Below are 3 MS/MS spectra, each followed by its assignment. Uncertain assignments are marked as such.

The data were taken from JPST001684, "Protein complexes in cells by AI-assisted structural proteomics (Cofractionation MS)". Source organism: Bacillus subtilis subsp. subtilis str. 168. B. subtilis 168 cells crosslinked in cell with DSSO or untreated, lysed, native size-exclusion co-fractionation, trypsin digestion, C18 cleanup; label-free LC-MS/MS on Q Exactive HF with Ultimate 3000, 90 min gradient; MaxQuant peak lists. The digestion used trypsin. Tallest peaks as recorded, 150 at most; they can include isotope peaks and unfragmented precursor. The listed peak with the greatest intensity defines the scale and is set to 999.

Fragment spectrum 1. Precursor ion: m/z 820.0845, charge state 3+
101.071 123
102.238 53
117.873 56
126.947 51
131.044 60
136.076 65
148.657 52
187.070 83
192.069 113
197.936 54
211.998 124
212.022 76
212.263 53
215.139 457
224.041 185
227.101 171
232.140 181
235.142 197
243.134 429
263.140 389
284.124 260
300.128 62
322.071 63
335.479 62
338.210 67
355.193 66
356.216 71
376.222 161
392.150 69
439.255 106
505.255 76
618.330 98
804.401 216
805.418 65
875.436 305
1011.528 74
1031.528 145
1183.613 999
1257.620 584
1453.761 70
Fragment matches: 232.140 is y2 | 505.255 is y5 | 804.401 is y8 | 875.436 is y9 | 1031.528 is y11 | 1257.620 is y13 | 263.140 is b2 | 376.222 is b3 | 1183.613 is b11-H2O | 235.142 is a2 | 187.070 is internal-GE | 215.139 is internal-EL-CO | 227.101 is internal-PE | 243.134 is internal-EL | 284.124 is internal-PEG | 300.128 is internal-GNQ | 101.071 is Imm-Q | 136.076 is Imm-Y
Best candidate: VYILGEGNQVQPEGVAGELCVAGR
ID confidence: 90%
Next best: none found

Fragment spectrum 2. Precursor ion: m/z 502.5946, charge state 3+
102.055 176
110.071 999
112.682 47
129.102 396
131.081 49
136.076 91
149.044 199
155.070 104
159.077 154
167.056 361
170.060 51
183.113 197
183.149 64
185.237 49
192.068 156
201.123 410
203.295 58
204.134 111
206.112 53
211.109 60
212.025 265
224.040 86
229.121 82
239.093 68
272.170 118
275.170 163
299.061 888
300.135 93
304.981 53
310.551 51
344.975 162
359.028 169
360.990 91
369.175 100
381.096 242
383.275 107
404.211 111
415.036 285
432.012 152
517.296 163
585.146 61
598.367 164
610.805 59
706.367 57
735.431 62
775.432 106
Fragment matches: 204.134 is y2 | 404.211 is y9(2+) | 517.296 is y11(2+) | 129.102 is y1-H2O
Best candidate: TTDGPLLLM[Oxidation]AGAGSGK via the M+1 peak
ID confidence: 30%
Next best: none found

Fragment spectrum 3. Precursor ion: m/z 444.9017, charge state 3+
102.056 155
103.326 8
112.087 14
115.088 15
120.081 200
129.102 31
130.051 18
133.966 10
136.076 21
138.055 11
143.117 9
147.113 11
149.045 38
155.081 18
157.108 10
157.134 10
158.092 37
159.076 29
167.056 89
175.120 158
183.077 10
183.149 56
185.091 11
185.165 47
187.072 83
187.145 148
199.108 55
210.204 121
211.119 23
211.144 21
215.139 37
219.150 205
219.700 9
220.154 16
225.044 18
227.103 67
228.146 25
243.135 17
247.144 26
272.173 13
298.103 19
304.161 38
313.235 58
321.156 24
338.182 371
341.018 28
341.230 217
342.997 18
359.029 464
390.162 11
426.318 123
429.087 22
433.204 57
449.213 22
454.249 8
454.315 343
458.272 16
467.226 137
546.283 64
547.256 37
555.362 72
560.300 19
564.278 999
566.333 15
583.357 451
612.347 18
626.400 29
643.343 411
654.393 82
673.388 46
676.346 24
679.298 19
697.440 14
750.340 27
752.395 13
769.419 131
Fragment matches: 175.120 is y1 | 338.182 is y2 | 467.226 is y3 | 564.278 is y4 | 679.298 is y5 | 750.340 is y6 | 228.146 is b2 | 341.230 is b3 | 454.315 is b4 | 583.357 is b5 | 654.393 is b6 | 769.419 is b7 | 157.108 is y1-H2O | 158.092 is y1-NH3 | 321.156 is y2-NH3 | 449.213 is y3-H2O | 547.256 is y4-NH3 | 211.119 is b2-NH3 | 219.150 is b4-NH3(2+) | 566.333 is b5-NH3 | 752.395 is b7-NH3 | 313.235 is a3 | 426.318 is a4 | 555.362 is a5 | 626.400 is a6 | 159.076 is internal-AD-CO | 187.072 is internal-AD | 199.108 is internal-PE-CO | 215.139 is internal-LE-CO | 227.103 is internal-PE | 243.135 is internal-LE | 102.056 is Imm-E | 112.087 is Imm-R-NH3 | 136.076 is Imm-Y
Best candidate: RALLEADPEYR
ID confidence: 99%
Next best: none found
Formula: C58H93N17O19
Cleavages seen: 9 of 10
Source protein: Small ribosomal subunit protein uS9 (rpsI, P21470)
Species: Bacillus subtilis
Cleavage: one end was not made by the enzyme
Residues whose order the peaks leave open: R1-A2